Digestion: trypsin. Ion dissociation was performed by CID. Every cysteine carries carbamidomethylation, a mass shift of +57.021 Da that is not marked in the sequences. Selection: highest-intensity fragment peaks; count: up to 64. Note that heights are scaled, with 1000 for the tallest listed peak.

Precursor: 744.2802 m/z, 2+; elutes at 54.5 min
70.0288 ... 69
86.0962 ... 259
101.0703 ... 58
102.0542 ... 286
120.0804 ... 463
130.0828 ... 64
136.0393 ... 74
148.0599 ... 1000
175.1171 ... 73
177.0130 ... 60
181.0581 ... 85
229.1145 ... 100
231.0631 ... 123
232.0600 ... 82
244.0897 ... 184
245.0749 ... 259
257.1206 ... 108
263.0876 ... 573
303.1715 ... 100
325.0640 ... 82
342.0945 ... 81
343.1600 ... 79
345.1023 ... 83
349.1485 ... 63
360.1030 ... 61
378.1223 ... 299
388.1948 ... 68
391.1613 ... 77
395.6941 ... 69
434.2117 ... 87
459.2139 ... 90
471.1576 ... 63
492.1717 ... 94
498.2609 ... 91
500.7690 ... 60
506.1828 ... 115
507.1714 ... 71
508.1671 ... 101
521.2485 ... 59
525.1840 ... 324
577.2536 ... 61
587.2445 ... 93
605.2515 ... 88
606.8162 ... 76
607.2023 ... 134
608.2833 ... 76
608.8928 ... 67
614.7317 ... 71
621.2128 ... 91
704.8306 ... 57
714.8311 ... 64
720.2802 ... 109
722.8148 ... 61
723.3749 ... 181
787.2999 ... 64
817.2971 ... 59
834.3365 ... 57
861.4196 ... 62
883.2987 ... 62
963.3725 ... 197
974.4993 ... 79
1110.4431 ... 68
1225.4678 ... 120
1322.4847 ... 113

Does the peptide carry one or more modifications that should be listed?
Negative.

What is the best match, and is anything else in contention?
- IDGGDFDDQFDDE - 99%

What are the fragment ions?
148.0599 (y1); 263.0876 (y2); 120.0804 (imm F); 525.1840 (y4); 102.0542 (imm E); 86.0962 (imm L/I); 245.0749 (y2-H2O); 963.3725 (b9); 231.0631 (int(DD)); 1225.4678 (b11); 1322.4847 (b12-H2O); 720.2802 (b7); 229.1145 (b2); 587.2445 (b6-H2O); 605.2515 (b6); 345.1023 (int(DGGD)); 343.1600 (b4); 391.1613 (int(DQF)); 507.1714 (y4-H2O); 1110.4431 (b10); 883.2987 (y7); 360.1030 (y3-H2O); 817.2971 (b8-H2O); 101.0703 (imm Q)

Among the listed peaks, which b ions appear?
b2, b4, b6, b7, b9, b10 and b11.

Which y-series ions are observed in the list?
y1, y2, y4 and y7.

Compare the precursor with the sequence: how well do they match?
theoretical_mz=744.2759; error=+5.8 ppm.